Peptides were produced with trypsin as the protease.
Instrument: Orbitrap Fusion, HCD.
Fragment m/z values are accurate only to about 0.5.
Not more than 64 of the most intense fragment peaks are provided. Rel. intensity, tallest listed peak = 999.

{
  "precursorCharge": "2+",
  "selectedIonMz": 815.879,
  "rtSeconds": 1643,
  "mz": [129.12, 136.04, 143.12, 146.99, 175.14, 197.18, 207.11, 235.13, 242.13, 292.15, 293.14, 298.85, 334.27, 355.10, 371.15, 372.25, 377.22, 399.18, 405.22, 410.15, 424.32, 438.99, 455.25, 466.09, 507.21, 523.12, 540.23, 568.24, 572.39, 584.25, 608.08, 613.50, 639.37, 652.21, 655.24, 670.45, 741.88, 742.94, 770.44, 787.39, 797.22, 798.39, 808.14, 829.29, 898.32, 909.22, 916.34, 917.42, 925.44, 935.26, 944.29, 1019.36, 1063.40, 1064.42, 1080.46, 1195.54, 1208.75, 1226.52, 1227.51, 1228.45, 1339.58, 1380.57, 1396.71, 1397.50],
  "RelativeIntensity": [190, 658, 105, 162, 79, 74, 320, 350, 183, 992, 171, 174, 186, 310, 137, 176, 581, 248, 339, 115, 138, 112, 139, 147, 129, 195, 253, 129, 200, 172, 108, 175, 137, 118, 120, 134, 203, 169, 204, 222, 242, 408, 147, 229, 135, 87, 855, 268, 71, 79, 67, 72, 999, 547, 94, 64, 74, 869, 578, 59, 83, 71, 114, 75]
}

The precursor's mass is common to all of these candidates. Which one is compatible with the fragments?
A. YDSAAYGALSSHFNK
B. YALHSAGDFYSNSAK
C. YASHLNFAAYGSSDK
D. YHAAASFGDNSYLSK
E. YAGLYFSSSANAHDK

The answer is E.

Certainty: 99%
Interpreted peaks: y1-H2O = 129.12 | y1 = 146.99 | a2 = 207.11 | b2 = 235.13 | b3 = 292.15 | a4 = 377.22 | y3 = 399.18 | b4 = 405.22 | a5 = 540.23 | b5 = 568.24 | y5 = 584.25 | y6 = 655.24 | y12^2 = 670.45 | y8 = 829.29 | y9-H2O = 898.32 | y9 = 916.34 | y9 M+1 = 917.42 | a10 = 1019.36 | y10 = 1063.40 | y10 M+1 = 1064.42 | y11 = 1226.52 | y11 M+1 = 1227.51 | y12 = 1339.58 | y13 = 1396.71